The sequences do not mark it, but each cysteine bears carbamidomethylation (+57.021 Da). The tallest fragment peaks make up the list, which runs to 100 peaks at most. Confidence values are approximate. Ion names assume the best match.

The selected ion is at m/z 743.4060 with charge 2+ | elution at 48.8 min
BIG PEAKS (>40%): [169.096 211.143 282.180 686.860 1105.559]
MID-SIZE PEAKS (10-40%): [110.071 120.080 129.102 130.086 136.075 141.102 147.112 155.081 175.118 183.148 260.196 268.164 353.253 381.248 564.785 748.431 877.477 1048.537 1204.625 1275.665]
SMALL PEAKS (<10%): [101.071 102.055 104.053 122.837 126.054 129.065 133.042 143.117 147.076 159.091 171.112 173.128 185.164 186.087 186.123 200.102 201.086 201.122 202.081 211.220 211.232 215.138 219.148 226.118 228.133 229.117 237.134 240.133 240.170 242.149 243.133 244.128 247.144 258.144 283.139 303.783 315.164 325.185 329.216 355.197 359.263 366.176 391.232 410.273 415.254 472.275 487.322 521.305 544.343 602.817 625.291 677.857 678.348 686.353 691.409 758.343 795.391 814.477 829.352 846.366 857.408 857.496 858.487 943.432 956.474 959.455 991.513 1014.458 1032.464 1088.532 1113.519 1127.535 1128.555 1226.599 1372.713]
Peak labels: 1105.559 [y11]; 686.860 [y14^2]; 282.180 [b3]; 169.096 [internal PA]; 211.143 [b2]; 1204.625 [y12]; 1275.665 [y13]; 183.148 [a2]; 147.112 [y1]; 268.164 [internal PAV]; 353.253 [a4]; 748.431 [y7]; 129.102 [y1-H2O]; 1048.537 [y10]; 120.080 [imm(F)]; 260.196 [y2]; 141.102 [internal PA-CO]; 381.248 [b4]; 130.086 [y1-NH3]; 877.477 [y8]; 101.071 [imm(Q)]; 544.343 [y5]; 325.185 [internal PAVG]; 1127.535 [b12]; 1372.713 [y14]; 1226.599 [b13]; 143.117 [internal AV-CO]; 102.055 [imm(E)]; 359.263 [y3]; 171.112 [internal AV]; 678.348 [y14-NH3^2]; 691.409 [y6]; 186.087 [internal GQ]; 795.391 [b9]; 1088.532 [y11-NH3]; 228.133 [internal QV]; 602.817 [y12^2]; 677.857 [y14-H2O^2]; 991.513 [y9]; 487.322 [y4]
Putative peptide: LPAVGGNEGFGQVIK
P(correct): 0.99
Modifications: none | Theoretical neutral mass: 1484.7987 Da | Share of listed intensity explained: 69% | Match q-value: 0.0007 | Measured neutral mass: 1484.797 Da | Stretches of unproven order: none

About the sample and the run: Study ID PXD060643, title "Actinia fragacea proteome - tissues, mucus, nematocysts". organism=Actinia fragacea. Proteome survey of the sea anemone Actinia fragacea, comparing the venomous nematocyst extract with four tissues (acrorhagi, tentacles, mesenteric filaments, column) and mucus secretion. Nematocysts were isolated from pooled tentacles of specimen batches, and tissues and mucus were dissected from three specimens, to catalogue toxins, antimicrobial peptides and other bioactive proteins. Experimental condition: extract: SDT buffer protein extract, trypsin digest. Digestion of the proteins employed trypsin. MS2 spectra: HCD, acquired on Q Exactive HF.